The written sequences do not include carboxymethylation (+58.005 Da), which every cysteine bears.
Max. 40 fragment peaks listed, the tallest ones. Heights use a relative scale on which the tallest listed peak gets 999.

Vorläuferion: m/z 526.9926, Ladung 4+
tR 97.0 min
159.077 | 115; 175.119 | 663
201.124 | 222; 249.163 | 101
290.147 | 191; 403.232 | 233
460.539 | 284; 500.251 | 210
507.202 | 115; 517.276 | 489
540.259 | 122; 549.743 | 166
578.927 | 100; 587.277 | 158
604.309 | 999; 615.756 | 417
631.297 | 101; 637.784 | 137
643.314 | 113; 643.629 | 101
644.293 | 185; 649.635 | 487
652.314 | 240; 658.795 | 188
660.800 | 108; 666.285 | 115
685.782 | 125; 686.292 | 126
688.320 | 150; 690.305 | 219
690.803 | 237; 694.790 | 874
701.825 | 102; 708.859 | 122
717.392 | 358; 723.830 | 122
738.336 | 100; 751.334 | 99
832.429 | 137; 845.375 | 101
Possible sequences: {"GTGGVDTAATGSIFDISNLDR + a calcium ion in place of two protons (+37.947 Da) (site open)": "good, 90%"}
Observed mass: 2103.941 Da
Matched peaks:
- y1, 175.119
- y2, 290.147
- y3, 403.232
- y4, 517.276
- y5, 604.309
- y6, 717.392
- y11^2, 637.784
- y12^2, 688.320
- y13^2, 723.830
- b2, 159.077
- y4-17, 500.251
- y5-17, 587.277
- int(SI), 201.124

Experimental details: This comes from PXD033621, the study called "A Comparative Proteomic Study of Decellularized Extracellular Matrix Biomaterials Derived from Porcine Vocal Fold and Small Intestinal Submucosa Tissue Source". Sample origin: Sus scrofa. Conditions of this sample: material: vocal fold; treatment: decellularized. The protease here was trypsin. The instrument was Orbitrap Fusion.